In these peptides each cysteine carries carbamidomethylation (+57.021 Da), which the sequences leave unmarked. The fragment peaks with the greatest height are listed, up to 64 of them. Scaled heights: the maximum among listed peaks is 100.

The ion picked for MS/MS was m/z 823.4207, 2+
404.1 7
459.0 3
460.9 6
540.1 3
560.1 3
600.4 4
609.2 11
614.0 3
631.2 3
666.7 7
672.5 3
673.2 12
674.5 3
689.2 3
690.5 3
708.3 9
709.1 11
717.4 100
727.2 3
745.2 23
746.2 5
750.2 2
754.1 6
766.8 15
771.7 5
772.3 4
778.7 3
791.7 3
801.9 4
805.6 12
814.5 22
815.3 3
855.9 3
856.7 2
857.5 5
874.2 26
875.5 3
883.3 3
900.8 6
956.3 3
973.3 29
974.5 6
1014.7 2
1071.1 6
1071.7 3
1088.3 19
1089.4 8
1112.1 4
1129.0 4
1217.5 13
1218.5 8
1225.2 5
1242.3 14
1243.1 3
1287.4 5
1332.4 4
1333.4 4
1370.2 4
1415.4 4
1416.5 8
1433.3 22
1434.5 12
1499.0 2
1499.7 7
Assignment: IVTDEDVENNLKEK, probability 0.99
PTMs: none; Chemical formula: C69H116N18O28; Calculated monoisotopic mass: 1644.8206 Da; Error: +3.8 ppm; Bond coverage: 11 of 13; Source protein: Trigger factor (tig, A0A2T5ILQ5); Position in protein: 132-145; Protein's organism: Trichococcus patagoniensis
Ions assigned:
* 404.1 = y3
* 540.1 = b5-H2O
* 609.2 = y10(2+)
* 631.2 = y5
* 666.7 = y11(2+)
* 673.2 = b6
* 708.3 = y12-H2O(2+)
* 717.4 = y12(2+)
* 727.2 = y6-H2O
* 745.2 = y6
* 746.2 = y6+i
* 754.1 = b7-H2O
* 766.8 = y13(2+)
* 772.3 = b7
* 814.5 = precursor-H2O(2+)
* 874.2 = y7
* 883.3 = b8-H2O
* 956.3 = y8-NH3
* 973.3 = y8
* 1088.3 = y9
* 1089.4 = y9+i
* 1112.1 = b10-NH3
* 1217.5 = y10
* 1218.5 = y10+i
* 1242.3 = b11
* 1243.1 = b11+i
* 1332.4 = y11
* 1333.4 = y11+i
* 1415.4 = y12-H2O
* 1416.5 = y12-NH3
* 1433.3 = y12
* 1434.5 = y12+i
* 1499.7 = b13

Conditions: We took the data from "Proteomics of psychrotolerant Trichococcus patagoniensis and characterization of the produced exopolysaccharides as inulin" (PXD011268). The specimen is from Trichococcus patagoniensis. Sample details: strain: DSM 18806T; material: cells; treatment: growth at 30 °C; extract: French press lysate, in-gel tryptic digest; fraction: gel slice b. The digestion used trypsin. Run on LTQ Orbitrap, fragmented with CID. Fragment masses are of low resolution, good to about 0.5 m/z.